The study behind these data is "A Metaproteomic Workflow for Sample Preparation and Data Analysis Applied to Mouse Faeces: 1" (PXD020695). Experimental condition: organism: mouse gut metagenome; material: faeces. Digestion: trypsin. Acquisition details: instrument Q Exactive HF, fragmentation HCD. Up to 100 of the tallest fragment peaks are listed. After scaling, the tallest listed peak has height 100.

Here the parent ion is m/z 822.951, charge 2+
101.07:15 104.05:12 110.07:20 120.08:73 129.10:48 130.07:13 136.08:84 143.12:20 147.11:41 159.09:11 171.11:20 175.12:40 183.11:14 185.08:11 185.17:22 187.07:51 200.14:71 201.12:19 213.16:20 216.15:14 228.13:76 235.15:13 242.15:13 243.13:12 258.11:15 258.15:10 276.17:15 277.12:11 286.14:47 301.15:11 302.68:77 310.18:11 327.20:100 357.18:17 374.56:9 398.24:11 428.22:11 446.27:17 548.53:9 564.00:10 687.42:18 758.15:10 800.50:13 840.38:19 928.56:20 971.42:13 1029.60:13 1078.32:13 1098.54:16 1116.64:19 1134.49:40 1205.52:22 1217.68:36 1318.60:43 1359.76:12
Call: DAVAATSTQILQGITR (0.99)
Modifications: none
Fragment annotation:
  101.07 imm(Q)
  175.12 y1
  187.07 b2
  242.15 int(AVA)
  258.15 a3
  276.17 y2
  286.14 b3
  357.18 b4
  428.22 b5
  446.27 y4
  687.42 y6
  800.50 y7
  928.56 y8
  1029.60 y9
  1116.64 y10
  1217.68 y11
  1359.76 y13